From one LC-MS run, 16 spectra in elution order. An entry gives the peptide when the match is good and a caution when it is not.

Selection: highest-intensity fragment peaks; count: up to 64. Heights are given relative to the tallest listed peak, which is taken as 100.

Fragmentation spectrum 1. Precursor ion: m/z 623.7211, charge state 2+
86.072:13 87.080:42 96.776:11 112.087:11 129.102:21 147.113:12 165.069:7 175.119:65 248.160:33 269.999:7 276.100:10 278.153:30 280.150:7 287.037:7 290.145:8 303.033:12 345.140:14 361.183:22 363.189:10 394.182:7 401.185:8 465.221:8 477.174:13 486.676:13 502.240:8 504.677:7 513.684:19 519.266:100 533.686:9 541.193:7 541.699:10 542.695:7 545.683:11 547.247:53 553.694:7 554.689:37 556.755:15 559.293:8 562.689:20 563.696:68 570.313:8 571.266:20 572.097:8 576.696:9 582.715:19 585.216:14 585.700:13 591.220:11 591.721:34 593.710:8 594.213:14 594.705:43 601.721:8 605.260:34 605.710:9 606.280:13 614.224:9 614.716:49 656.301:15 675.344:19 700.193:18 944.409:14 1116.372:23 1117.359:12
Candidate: M[Oxidation]QAGDKGEADR with an iron(III) ion in place of three protons (+52.911 Da); the site is not settled
Estimated confidence: 0.90
Identified fragments: y1+ = 175.119, y5+ = 547.247, prec-H2O++ = 614.716, prec-CH4SO++ = 591.721, y3+ = 361.183, y6+ = 675.344, b6+ = 700.193, imm R-NH3 = 112.087, b2+ = 276.100, y2+ = 290.145, b5+ = 572.097, y10-H2O++ = 541.193

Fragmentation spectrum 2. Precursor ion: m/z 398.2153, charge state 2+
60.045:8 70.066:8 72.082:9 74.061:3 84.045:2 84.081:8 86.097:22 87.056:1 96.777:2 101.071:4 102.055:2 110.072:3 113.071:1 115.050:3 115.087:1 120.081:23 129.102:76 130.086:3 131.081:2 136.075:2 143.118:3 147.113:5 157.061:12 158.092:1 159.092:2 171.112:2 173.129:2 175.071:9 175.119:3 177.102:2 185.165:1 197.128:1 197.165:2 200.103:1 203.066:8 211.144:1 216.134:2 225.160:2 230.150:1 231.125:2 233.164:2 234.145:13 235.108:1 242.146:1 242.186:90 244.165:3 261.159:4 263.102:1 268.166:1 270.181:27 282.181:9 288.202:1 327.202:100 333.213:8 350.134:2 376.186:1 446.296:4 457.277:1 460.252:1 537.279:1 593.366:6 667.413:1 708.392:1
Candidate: SDFLVSK
Estimated confidence: 0.95
Identified fragments: y1-H2O+ = 129.102, imm F = 120.081, imm L/I = 86.097, y2+ = 234.145, imm V = 72.082, a2+ = 175.071, imm K-NH3 = 84.081, a1+ = 60.045, b2+ = 203.066, y3+ = 333.213, y5+ = 593.366, y1+ = 147.113, y4+ = 446.296, y1-NH3+ = 130.086, y2-H2O+ = 216.134, b3+ = 350.134, DFL internal = 376.186, y6+ = 708.392

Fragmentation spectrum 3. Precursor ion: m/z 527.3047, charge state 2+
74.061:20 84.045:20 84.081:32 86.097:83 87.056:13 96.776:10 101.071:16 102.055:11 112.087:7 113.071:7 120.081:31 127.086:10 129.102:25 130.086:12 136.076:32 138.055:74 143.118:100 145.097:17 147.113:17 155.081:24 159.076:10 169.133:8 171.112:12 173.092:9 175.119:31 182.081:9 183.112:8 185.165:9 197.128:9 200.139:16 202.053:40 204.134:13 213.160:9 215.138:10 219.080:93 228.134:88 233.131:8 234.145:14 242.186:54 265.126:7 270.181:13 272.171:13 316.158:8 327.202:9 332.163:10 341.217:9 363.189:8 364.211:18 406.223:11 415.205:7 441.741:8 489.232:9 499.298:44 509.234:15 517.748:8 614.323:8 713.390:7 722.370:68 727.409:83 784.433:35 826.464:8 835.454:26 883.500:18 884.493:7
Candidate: [Carbamidomethyl]-LVAVDPVGAR
Estimated confidence: 0.85
Next best: something unlisted, probability 0.15
Identified fragments: a1+ = 143.118, VGA internal = 228.134, imm L/I = 86.097, a2+ = 242.186, y5+ = 499.298, y8+ = 784.433, y1+ = 175.119, y9+ = 883.500, b2+ = 270.181, b1+ = 171.112, b3+ = 341.217, y6+ = 614.323, y7+ = 713.390, imm R-NH3 = 112.087

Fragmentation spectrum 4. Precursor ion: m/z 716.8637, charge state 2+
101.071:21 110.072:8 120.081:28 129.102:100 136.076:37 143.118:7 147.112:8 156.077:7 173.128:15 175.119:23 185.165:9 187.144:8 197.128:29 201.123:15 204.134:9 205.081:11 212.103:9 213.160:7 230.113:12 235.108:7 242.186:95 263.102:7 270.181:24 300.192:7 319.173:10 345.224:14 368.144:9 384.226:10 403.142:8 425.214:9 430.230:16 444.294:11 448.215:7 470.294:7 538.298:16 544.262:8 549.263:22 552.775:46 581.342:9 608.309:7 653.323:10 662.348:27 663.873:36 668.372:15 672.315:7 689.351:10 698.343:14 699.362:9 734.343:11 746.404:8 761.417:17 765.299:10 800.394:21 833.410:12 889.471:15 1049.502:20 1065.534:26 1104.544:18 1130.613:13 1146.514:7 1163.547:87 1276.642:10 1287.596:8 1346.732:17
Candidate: [Carbamidomethyl]-VINC[Carbamidomethyl]QVITESGR
Estimated confidence: 0.80
Next best: something unlisted, probability 0.20
Identified fragments: a1+ = 129.102, a2+ = 242.186, y10+ = 1163.547, y6+ = 662.348, b2+ = 270.181, y1+ = 175.119, y5+ = 549.263, imm Q = 101.071, y9+ = 1049.502, y7+ = 761.417, y8+ = 889.471, b3+ = 384.226, y3+ = 319.173, y11+ = 1276.642, VI-CO internal = 185.165, NC[Carbamidomethyl]Q internal = 403.142, b5+ = 672.315, VI internal = 213.160, y4+ = 448.215, y10-NH3+ = 1146.514

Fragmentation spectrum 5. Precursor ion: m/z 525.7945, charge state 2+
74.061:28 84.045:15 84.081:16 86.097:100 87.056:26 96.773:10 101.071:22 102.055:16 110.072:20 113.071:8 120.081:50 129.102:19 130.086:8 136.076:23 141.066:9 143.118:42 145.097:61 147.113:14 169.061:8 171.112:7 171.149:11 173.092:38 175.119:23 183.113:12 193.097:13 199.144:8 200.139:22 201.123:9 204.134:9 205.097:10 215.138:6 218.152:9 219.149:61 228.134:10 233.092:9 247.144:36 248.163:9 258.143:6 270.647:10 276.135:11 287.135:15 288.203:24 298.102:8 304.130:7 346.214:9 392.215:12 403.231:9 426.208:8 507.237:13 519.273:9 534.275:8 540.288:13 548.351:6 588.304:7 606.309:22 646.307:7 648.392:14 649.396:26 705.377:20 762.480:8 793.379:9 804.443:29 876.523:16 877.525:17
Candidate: FVVVVD[Carbamidomethyl]STK
Estimated confidence: 0.50
Next best: something unlisted, probability 0.50
Identified fragments: a2+ = 219.149, imm F = 120.081, b2+ = 247.144, y7+ = 804.443, imm T = 74.061, y5+ = 606.309, y6+ = 705.377, y1-H2O+ = 129.102, imm K-NH3 = 84.081, y1+ = 147.113, y4+ = 507.237, y2+ = 248.163, b3+ = 346.214, y1-NH3+ = 130.086, y5-H2O+ = 588.304

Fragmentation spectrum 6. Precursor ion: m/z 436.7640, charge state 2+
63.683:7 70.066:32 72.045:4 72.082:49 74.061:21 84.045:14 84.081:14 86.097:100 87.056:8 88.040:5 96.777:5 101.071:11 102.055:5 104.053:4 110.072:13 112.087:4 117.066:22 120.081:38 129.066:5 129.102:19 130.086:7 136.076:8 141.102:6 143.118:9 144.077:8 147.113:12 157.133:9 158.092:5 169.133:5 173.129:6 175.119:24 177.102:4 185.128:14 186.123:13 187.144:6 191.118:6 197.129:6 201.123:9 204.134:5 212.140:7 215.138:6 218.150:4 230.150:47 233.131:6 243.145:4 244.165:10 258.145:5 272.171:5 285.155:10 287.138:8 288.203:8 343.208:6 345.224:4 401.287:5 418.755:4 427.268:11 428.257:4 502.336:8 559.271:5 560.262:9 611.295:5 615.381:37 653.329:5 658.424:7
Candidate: [Carbamidomethyl]-SLGINLAK
Estimated confidence: 0.40
Next best: something unlisted, probability 0.60
Identified fragments: imm L/I = 86.097, a2+ = 230.150, y6+ = 615.381, a1+ = 117.066, y1-H2O+ = 129.102, imm K-NH3 = 84.081, y1+ = 147.113, y4-H2O+ = 427.268, GIN internal = 285.155, y2-NH3+ = 201.123, imm N = 87.056, y1-NH3+ = 130.086, b2+ = 258.145, y2+ = 218.150

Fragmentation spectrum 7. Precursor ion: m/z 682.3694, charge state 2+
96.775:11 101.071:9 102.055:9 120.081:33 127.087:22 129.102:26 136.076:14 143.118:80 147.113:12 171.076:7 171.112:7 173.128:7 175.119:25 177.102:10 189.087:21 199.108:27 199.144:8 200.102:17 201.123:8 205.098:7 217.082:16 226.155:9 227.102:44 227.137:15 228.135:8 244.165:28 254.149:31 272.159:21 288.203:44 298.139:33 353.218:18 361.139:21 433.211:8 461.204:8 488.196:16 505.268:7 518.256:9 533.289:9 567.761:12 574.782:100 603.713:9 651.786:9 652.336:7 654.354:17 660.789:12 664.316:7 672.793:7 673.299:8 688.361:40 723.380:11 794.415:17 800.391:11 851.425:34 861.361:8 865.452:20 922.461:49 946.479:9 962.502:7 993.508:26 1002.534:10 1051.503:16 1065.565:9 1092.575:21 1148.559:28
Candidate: [Carbamidomethyl]-LTVQAAAFTASAR
Estimated confidence: 0.80
Next best: something unlisted, probability 0.20
Identified fragments: a1+ = 143.118, imm F = 120.081, b2-H2O+ = 254.149, a2+ = 244.165, y10+ = 993.508, y1+ = 175.119, b2+ = 272.159, y11+ = 1092.575, y9+ = 865.452, b3-H2O+ = 353.218, y8+ = 794.415, y7+ = 723.380, imm Q = 101.071, y5+ = 505.268, y6+ = 652.336, b1+ = 171.112

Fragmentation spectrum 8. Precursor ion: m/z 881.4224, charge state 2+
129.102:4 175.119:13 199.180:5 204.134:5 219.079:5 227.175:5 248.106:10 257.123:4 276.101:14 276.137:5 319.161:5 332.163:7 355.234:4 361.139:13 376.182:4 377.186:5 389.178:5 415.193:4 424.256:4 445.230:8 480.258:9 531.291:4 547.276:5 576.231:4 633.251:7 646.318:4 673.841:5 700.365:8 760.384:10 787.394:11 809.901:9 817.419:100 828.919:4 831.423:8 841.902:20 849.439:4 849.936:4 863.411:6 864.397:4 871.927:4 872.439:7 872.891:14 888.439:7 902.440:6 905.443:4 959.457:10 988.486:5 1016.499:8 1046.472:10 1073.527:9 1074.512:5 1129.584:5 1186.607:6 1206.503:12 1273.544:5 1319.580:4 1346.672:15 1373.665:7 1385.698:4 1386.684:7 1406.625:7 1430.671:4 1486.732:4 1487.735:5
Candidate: [Carbamidomethyl]-M[Oxidation]AIDEINAAGGVEVDGK
Estimated confidence: 0.70
Next best: something unlisted, probability 0.30
Identified fragments: b2+ = 276.101, prec-NH3++ = 872.891, y8+ = 760.384, a2+ = 248.106, y11+ = 1016.499, y9+ = 831.423, y14+ = 1373.665, b5+ = 633.251, y10+ = 902.440, y12+ = 1129.584, y2+ = 204.134, y5+ = 547.276, y15+ 13C = 1487.735, b3+ = 389.178, y3+ = 319.161, y15+ = 1486.732, NAA internal = 257.123, y1-H2O+ = 129.102

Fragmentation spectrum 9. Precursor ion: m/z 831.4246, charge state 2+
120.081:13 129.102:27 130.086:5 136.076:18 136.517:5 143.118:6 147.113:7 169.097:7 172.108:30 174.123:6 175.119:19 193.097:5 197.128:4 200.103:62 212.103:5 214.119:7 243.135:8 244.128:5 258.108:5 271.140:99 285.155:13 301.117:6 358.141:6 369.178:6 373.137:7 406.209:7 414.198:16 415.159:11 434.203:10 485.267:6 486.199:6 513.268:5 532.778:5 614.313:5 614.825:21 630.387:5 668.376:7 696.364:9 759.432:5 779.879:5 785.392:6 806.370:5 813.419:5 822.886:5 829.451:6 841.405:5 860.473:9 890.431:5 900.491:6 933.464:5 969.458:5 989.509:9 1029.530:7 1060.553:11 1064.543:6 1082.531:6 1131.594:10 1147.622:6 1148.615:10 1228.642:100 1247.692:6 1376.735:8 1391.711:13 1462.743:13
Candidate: [Carbamidomethyl]-AAAYPAAETELEQLK
Estimated confidence: 0.65
Next best: something unlisted, probability 0.35
Identified fragments: y11+ = 1228.642, b3+ = 271.140, b2+ = 200.103, a2+ = 172.108, y1-H2O+ = 129.102, y11++ = 614.825, imm Y = 136.076, y12+ = 1391.711, y13+ = 1462.743, y9+ = 1060.553, y10+ = 1131.594, b4+ = 434.203, y7+ = 860.473, y8+ = 989.509, EL internal = 243.135, y1+ = 147.113, PA internal = 169.097, a4+ = 406.209, PAAE internal = 369.178, y6+ = 759.432, EQ internal = 258.108, y1-NH3+ = 130.086, y5+ = 630.387

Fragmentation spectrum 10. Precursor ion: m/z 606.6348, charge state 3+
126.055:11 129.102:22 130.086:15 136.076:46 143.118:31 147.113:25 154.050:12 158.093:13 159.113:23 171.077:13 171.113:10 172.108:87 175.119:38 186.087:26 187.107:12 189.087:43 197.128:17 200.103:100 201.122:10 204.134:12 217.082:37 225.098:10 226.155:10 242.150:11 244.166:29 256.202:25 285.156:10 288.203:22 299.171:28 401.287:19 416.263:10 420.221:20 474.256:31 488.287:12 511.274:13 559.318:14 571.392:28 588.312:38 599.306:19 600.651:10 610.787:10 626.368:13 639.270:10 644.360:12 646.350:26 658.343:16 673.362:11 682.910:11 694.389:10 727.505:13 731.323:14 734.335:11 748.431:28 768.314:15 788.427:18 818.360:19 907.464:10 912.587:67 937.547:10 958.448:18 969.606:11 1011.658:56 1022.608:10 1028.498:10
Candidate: [Carbamidomethyl]-LLEEGMAGDNC[Carbamidomethyl]GLLLR
Estimated confidence: 0.40
Next best: something unlisted, probability 0.60
Identified fragments: y1+ = 175.119, a1+ = 143.118, y5+ = 571.392, a2+ = 256.202, y2+ = 288.203, b5+ = 599.306, y3+ = 401.287, y1-NH3+ = 158.093, b1+ = 171.113

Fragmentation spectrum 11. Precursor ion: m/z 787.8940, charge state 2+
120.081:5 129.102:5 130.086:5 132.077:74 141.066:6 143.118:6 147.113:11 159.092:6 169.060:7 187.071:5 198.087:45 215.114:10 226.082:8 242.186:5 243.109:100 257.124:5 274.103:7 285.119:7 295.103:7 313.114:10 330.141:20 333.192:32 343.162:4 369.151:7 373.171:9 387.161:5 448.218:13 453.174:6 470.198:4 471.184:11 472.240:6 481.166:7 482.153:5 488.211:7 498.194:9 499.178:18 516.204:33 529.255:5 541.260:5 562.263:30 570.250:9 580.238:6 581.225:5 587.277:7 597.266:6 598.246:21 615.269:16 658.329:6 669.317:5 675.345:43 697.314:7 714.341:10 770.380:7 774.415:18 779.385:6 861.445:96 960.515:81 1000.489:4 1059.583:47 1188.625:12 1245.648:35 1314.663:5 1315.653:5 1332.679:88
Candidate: unassigned

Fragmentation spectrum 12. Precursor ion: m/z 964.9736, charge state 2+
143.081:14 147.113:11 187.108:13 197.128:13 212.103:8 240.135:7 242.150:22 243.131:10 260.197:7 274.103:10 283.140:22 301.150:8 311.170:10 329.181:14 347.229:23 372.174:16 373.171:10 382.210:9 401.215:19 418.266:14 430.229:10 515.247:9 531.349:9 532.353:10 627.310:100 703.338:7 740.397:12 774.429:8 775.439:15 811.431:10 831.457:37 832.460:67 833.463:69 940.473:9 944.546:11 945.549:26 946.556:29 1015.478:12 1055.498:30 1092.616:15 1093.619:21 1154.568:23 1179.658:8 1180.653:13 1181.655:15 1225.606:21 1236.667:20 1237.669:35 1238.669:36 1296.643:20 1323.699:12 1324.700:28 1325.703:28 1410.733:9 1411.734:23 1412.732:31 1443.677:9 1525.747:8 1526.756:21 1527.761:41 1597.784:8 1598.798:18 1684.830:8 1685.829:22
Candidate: IEELM[Oxidation]AAVDEAIPEPER selected as M+1
Estimated confidence: 0.99
Identified fragments: y5+ = 627.310, y9+ = 1055.498, y10+ = 1154.568, AAV internal = 242.150, y11+ = 1225.606, y12+ = 1296.643, y3+ = 401.215, b3+ = 372.174, y6+ = 740.397, y7+ = 811.431, b2+ = 243.131, y8+ = 940.473, y13+ = 1443.677, b6+ = 703.338

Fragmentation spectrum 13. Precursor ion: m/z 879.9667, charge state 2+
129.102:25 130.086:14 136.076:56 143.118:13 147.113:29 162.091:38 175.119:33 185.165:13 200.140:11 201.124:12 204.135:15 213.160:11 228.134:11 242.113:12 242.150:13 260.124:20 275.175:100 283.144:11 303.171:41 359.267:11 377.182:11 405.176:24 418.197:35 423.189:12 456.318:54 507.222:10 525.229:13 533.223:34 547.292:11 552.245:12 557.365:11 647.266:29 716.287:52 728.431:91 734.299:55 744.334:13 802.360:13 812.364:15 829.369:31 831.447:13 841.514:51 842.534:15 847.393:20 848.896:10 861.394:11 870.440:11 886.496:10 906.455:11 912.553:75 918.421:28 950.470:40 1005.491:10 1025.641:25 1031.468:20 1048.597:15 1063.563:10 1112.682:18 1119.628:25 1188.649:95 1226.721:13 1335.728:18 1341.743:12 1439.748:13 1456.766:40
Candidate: [Delta:H(2)C(2)]-IYDDNSLAIGNTPLVK
Estimated confidence: 0.80
Next best: something unlisted, probability 0.20
Identified fragments: a2+ = 275.175, y7+ = 728.431, y9+ = 912.553, imm Y = 136.076, b6+ = 734.299, y4+ = 456.318, b6-H2O+ = 716.287, y8+ = 841.514, b2+ = 303.171, y14+ = 1456.766, b3+ = 418.197, b4+ = 533.223, b7-H2O+ = 829.369, y1+ = 147.113, b5+ = 647.266, b8+ = 918.421, y1-H2O+ = 129.102, y10+ = 1025.641, y1-NH3+ = 130.086, LV-CO internal = 185.165, y14-NH3+ = 1439.748, AIG internal = 242.150, y12+ = 1226.721, SL internal = 201.124, y13+ = 1341.743, y5+ = 557.365, LV internal = 213.160, y3+ = 359.267

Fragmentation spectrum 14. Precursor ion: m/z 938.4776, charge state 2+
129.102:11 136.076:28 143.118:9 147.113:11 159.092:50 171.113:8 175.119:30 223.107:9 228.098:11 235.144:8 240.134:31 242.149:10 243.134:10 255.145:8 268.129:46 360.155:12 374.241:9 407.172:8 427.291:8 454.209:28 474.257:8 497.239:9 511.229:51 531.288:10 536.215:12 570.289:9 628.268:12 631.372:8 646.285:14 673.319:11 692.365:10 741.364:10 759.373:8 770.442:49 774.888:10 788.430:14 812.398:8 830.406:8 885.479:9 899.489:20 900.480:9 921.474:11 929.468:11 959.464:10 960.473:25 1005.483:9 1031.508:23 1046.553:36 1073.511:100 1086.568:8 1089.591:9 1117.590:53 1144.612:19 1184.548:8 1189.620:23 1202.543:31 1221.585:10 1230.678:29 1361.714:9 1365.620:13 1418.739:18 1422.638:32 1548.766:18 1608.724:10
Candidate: LGTDAGMLAFEPAT[Formyl]VNIK
Estimated confidence: 0.85
Next best: something unlisted, probability 0.15
Identified fragments: y10+ = 1117.590, y7+ = 770.442, y9+ = 1046.553, y11+ = 1230.678, y8+ = 899.489, y13+ = 1418.739, b7+ = 646.285, b7-H2O+ = 628.268, y1-H2O+ = 129.102, y1+ = 147.113, prec-H2O++ = 929.468, b10-H2O+ = 959.464, b8-H2O+ = 741.364, a2+ = 143.118, b6-H2O+ = 497.239, y12+ = 1361.714, y3+ = 374.241, b8+ = 759.373, b9-H2O+ = 812.398, b2+ = 171.113, b9+ = 830.406

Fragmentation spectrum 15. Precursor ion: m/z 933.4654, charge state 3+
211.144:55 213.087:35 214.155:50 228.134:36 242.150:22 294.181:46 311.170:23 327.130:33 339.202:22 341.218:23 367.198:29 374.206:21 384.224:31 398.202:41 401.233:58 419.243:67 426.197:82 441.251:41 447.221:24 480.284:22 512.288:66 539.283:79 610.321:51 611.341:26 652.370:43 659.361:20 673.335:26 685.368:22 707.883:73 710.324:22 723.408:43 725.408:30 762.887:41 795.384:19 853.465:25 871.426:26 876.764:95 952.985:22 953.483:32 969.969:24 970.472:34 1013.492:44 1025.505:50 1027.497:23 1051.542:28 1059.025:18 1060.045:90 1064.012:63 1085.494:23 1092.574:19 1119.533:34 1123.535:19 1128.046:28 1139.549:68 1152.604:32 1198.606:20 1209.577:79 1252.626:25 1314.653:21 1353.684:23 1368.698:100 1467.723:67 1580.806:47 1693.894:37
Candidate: AVPIYQTSSYVFNDAEH[Carbamidomethyl]GANLFGLK
Estimated confidence: 0.20
Next best: AVPIYQTSSYVFND[Carbamidomethyl]AEHGANLFGLK, probability 0.05; AVPIYQTSSYVFNDAE[Carbamidomethyl]HGANLFGLK, probability 0.05; something unlisted, probability 0.70
Same sequence; the site is what is uncertain.
Identified fragments for the leading candidate: y23+++ = 876.764, y21++ = 1209.577, y19++ = 1064.012, y18++ = 1013.492, y17++ 13C = 970.472, y20-NH3++ = 1119.533, y20++ = 1128.046, y17++ = 969.969, y23++ = 1314.653, y14++ = 795.384

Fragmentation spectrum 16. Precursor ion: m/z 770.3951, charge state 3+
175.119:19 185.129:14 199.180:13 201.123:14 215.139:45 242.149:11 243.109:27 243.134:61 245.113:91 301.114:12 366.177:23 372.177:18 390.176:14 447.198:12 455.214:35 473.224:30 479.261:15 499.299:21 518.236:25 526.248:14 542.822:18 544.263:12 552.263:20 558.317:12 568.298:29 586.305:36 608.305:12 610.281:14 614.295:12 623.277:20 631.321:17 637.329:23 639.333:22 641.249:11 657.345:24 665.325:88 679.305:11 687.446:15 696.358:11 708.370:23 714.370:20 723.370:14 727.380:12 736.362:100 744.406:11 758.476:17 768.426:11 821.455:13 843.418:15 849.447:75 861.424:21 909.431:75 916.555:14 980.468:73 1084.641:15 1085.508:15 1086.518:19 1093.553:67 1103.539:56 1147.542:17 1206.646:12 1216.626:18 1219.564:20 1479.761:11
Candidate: LEETIAGFNQILAGELDHLPE
Estimated confidence: 0.99
Identified fragments: y2+ = 245.113, y8+ = 909.431, y9+ = 980.468, y10+ = 1093.553, b2+ = 243.134, b10+ = 1103.539, a2+ = 215.139, b5+ = 586.305, y8++ = 455.214, b4+ = 473.224, b5-H2O+ = 568.298, NQ internal = 243.109, b6+ = 657.345, LDH internal = 366.177, b6-H2O+ = 639.333, b8+ = 861.424, b7+ = 714.370, b10-NH3+ = 1086.518, b3+ = 372.177, b11+ = 1216.626, b8-H2O+ = 843.418, LDHL internal = 479.261, y6+ = 723.370, FNQ internal = 390.176, y5+ = 610.281, IA internal = 185.129, y11+ = 1206.646, GFNQ internal = 447.198, a5+ = 558.317, b7-H2O+ = 696.358, QI internal = 242.149

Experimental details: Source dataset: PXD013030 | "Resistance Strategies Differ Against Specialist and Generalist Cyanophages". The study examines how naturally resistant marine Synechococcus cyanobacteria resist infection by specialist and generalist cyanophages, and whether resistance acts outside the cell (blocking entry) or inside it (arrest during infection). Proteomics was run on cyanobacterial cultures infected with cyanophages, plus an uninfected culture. The peptides result from digestion with trypsin. How were the spectra acquired? On Q Exactive, using HCD.